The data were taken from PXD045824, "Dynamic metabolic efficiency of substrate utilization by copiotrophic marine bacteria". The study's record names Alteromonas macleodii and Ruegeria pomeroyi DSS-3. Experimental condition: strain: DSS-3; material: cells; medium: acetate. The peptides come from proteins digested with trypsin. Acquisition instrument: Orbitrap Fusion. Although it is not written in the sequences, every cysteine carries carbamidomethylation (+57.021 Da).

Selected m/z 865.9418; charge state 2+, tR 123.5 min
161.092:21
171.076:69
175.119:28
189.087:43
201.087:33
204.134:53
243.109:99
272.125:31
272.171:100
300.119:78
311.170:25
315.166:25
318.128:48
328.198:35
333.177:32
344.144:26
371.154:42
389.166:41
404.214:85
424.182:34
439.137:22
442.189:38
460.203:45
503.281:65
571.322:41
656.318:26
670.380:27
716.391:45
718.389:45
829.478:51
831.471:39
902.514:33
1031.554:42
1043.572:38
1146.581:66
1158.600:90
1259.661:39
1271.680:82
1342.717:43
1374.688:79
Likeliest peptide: STEAALDDVLNVVAEGK
Est. probability: 99%
Could also be: n/a
Elemental formula: C73H123N19O29; Error: -2.5 ppm; Explained intensity: 59%; Neutral mass: 1729.869 Da; Stretches of unproven order: S1-T2, D8-V9, N11-V12, G16-K17
Interpreted peaks: a2 at 161.092, b2-H2O at 171.076, b2 at 189.087, EA internal at 201.087, y2 at 204.134, EAA internal at 272.125, b3-H2O at 300.119, y3-H2O at 315.166, b3 at 318.128, y3 at 333.177, LDD internal at 344.144, b4-H2O at 371.154, b4 at 389.166, y4 at 404.214, b5-H2O at 442.189, b5 at 460.203, y5 at 503.281, y7 at 716.391, y8 at 829.478, y10 at 1043.572, y11 at 1158.600, y12 at 1271.680, y13 at 1342.717
Looks chimeric with: AGNIDLDEALFGLEPR [z=2] - y1 at 175.119, b3 at 243.109, y2 at 272.171, y5 at 571.322, y6 at 718.389, y7 at 831.471, y9 at 1031.554, y10 at 1146.581, y11 at 1259.661, y12 at 1374.688